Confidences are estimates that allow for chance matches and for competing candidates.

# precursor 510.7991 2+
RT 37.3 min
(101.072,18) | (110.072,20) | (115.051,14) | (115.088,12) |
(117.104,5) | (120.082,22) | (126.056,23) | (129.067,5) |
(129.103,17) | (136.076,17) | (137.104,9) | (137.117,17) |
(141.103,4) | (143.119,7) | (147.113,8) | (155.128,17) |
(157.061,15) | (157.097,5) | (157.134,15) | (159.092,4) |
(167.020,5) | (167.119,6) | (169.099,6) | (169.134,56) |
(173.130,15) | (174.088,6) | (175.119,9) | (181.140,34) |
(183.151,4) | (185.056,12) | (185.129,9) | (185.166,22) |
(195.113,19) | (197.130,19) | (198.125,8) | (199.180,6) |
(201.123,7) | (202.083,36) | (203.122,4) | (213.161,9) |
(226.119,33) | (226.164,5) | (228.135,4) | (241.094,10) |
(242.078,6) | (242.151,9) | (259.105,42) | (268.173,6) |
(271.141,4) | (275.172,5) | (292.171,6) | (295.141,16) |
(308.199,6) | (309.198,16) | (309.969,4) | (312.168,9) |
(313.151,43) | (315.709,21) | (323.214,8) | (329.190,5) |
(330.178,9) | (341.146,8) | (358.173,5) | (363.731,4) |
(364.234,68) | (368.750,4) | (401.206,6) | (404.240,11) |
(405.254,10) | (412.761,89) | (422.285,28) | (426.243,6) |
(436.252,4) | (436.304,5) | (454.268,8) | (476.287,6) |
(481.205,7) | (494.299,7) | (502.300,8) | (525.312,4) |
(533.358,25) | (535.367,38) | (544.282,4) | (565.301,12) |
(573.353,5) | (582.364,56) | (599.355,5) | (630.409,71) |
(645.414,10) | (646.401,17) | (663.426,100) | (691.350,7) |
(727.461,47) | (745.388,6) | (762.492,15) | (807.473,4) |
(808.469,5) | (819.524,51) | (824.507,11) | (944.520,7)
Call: SNGVQLLQR(+6.02)
Conf.: 0.99
Mods: a heavy SILAC label on R9; Molecular formula: C36[13C]6H75N15O14; Mass error: +1.7 ppm; Explained intensity: 29%; From protein: Protein unc-45 homolog A (UNC45A, Q9H3U1); Observed mass: 1019.584 Da; Residues whose order the peaks leave open: S1-N2
Explained peaks: 101.07 is Q immonium, 174.09 is a2, 181.14 is y1, 185.06 is b2-17, 202.08 is b2, 241.09 is b3-18, 242.08 is b3-17, 259.11 is b3, 271.14 is internal NGV, 292.17 is y2-17, 309.20 is y2, 330.18 is a4, 341.15 is b4-17, 358.17 is b4, 405.25 is y3-17, 422.29 is y3, 535.37 is y4, 646.40 is y5-17, 663.43 is y5, 762.49 is y6, 819.52 is y7

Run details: Species of origin: Homo sapiens. Conditions of this sample: strain: SNU-16; material: cells; health: stomach cancer; fraction: fraction 6. Digest: trypsin. The spectra come from Q Exactive, and fragmentation was by HCD.